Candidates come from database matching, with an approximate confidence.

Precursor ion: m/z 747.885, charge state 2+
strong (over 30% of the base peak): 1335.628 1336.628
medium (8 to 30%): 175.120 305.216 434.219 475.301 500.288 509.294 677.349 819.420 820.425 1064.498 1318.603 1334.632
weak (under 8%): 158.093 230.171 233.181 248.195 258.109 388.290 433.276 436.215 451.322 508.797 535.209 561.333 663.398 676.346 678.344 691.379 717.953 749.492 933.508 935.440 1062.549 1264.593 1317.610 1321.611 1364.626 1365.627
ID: [TMTpro]-QQEELEQMR
Probability: 90%
Formula: C55[13C]7H104N16[15N]2O22S; Theoretical neutral mass: 1493.7469 Da; Intensity explained: 14%; Observed mass: 1493.755 Da
Annotation: y1+ 175.120, y3+ 434.219, y5+ 676.346, b1+ 433.276, b2+ 561.333, b4+ 819.420, y1-NH3+ 158.093, intact tag 305.216

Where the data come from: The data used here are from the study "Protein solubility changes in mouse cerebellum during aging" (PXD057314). The sample derives from Mus musculus. Sample details: run type: fraction series; material: cerebellum; fraction: 20. Digestion of the proteins employed trypsin. Precursors were fragmented using HCD; instrument: Orbitrap Exploris 480.